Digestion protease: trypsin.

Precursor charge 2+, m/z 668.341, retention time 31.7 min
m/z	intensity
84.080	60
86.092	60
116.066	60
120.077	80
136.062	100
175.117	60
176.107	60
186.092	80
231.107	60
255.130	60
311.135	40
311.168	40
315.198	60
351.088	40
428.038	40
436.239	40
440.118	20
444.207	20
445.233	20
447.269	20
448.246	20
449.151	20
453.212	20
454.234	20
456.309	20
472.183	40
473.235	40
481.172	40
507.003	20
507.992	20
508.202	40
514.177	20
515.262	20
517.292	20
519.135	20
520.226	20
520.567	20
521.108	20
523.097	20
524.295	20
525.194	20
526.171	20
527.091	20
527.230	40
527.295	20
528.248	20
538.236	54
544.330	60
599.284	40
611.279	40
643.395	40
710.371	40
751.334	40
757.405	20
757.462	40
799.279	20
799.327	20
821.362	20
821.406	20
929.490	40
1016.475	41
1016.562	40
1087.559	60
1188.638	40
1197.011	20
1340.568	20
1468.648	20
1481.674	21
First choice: FTASGDNVAQLGR [99%]
PTMs: none; Formula: C56H90N18O20; Monoisotopic mass: 1334.6579 Da; Backbone bonds with an ion: 8 of 12; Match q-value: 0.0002; Observed mass: 1334.667 Da
Fragment matches:
a1: 120.077
y1: 175.117
b2-H2O: 231.107
y5-NH3: 527.295
y5: 544.330
y6: 643.395
y7: 757.405
y9: 929.490
y10: 1016.475
y11: 1087.559
y12: 1188.638